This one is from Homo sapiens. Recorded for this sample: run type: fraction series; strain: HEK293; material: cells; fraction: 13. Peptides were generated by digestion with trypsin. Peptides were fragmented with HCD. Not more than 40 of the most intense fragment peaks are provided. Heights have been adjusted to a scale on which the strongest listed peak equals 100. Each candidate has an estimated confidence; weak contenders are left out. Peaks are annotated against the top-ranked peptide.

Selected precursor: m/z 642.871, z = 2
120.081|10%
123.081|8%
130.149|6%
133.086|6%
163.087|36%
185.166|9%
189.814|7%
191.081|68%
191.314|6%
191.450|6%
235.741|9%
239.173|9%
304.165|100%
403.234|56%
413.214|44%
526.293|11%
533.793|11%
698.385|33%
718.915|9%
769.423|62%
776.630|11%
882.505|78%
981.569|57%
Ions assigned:
y3 +HEK	413.21
y4 +L	526.29
y6 +TA	698.39
y7 +A	769.42
y8 +L	882.51
y9 +V	981.57
b1 +[+43.0058]-F	191.08
b2 +I	304.17
b3 +V	403.23
a1	163.09
imm(F)	120.08
Putative peptide: [+43.0058]-FIVLATALHEK (0.99)
Modifications: carbamylation on the N-terminus | Chemical formula: C60H97N15O16 | Organism: Homo sapiens | Order not shown by the fragments: T6-A7, H9-K11